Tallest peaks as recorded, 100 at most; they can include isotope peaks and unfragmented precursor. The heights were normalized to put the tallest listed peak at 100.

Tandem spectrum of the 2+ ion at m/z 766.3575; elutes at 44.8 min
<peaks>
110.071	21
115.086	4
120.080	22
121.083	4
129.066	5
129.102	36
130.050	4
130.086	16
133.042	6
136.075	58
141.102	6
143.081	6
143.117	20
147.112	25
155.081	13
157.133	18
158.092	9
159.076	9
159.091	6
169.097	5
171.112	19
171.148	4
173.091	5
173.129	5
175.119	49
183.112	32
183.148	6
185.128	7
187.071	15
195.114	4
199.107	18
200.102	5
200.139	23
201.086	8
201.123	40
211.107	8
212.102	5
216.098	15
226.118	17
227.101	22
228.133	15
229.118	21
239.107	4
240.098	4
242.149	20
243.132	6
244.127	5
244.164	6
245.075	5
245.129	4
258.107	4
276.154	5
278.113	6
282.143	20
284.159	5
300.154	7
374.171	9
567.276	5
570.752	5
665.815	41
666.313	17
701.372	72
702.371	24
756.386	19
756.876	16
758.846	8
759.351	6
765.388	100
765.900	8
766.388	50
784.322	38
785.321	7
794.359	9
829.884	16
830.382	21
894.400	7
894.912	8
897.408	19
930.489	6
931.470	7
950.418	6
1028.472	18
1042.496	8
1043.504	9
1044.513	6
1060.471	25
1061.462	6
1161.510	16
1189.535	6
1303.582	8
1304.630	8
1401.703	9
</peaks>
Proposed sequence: EVAATYIGC(cam)YGAEK (confidence 0.99)
PTMs: carbamidomethylation on C9; Molecular formula: C67H102N16O23S; Backbone bonds with an ion: 9 of 13; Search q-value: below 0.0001; Protein: Uncharacterized protein (PANT1444_LOCUS18593, A0A7S0HZF2); Species: Phaeocystis antarctica; Precursor neutral mass: 1530.700 Da; Order not fixed by the main ion series: E1-V2, G8-C9, Y10-A12
Annotated peaks: 129.102 y_1-H2O | 130.086 y_1-NH3 | 133.042 Imm-C(cam) | 136.075 Imm-Y | 147.112 y_1 | 201.123 a_2 | 211.107 b_2-H2O | 226.118 internal AAT-H2O | 229.118 b_2 | 240.098 internal GAE-H2O | 242.149 internal VAA | 244.127 internal AAT | 258.107 internal GAE | 276.154 y_2 | 282.143 b_3-H2O | 300.154 b_3 | 567.276 y_5 | 784.322 y_7 | 785.321 y_7 isotope | 897.408 y_8 | 1060.471 y_9 | 1161.510 y_10 | 1303.582 y_12

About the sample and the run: Sample from Phaeocystis antarctica. Digest: trypsin. These spectra were measured on Q Exactive.